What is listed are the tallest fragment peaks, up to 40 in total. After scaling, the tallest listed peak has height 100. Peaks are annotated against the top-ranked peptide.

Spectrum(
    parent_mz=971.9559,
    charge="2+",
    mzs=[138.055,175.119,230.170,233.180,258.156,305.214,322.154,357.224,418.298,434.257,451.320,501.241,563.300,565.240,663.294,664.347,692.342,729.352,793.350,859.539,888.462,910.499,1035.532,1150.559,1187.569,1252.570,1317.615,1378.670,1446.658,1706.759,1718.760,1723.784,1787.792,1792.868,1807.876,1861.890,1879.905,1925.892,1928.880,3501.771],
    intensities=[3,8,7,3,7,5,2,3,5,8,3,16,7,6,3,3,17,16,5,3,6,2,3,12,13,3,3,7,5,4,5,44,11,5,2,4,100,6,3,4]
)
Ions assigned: b3 at 692.342; y6-CH4SO at 729.352; y4-CH4SO at 501.241; y10-CH4SO at 1187.569; b7 at 1150.559; y1 at 175.119; b1 at 434.257; b2 at 563.300; b9 at 1378.670; y2-CH4SO at 258.156; b5 at 888.462; y4 at 565.240; intact tag at 305.214; y6 at 793.350; a3 at 664.347; b6 at 1035.532; y2 at 322.154
Best candidate: [+304.2071]-EEEPVFDIDNEM[+15.9949]R, almost certain
Formula: C76[13C]7H128N18[15N]2O31S
Monoisotopic mass: 1941.8951 Da
Precursor mass error: +1.1 ppm
Intensity explained: 38%
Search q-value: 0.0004
Protein's organism: Python bivittatus
Precursor neutral mass: 1941.897 Da

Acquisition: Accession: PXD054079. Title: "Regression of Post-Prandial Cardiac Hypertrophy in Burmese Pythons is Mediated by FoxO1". This sample is of Python bivittatus origin. The sample: material: heart ventricle tissue; mixed: pooled feeding timepoints (TMT multiplex). Cleaved with trypsin. Measured on Q Exactive HF-X. Peaks come from MaxQuant's processed lists, in which most multiply charged fragments are given as 1+.